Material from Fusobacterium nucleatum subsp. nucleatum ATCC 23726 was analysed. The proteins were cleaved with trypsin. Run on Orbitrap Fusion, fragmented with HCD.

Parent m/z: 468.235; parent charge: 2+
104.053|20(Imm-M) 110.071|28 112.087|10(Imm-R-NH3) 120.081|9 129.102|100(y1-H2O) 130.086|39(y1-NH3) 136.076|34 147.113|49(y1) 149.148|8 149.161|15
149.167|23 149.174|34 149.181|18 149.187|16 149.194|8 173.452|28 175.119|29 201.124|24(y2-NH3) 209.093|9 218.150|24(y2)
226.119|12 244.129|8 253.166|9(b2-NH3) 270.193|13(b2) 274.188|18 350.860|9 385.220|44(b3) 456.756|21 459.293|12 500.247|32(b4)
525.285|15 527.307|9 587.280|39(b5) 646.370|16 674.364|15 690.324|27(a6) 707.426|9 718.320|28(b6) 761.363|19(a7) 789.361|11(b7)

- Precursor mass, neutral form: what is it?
  934.455 Da, i.e. (m/z − 1.00728) × 2.

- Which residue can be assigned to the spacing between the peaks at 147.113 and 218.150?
  The gap comes to 71.037. The residue that fits is alanine (A), residue mass 71.037.

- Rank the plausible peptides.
  RIN(deam)DSMAK - 0.99

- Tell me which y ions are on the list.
  y1 and y2.

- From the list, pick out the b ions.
  b2, b3, b4, b5, b6 and b7.

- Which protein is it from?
  Nucleotide sugar dehydrogenase (wbtE, D5RFH2), residues 287 to 294.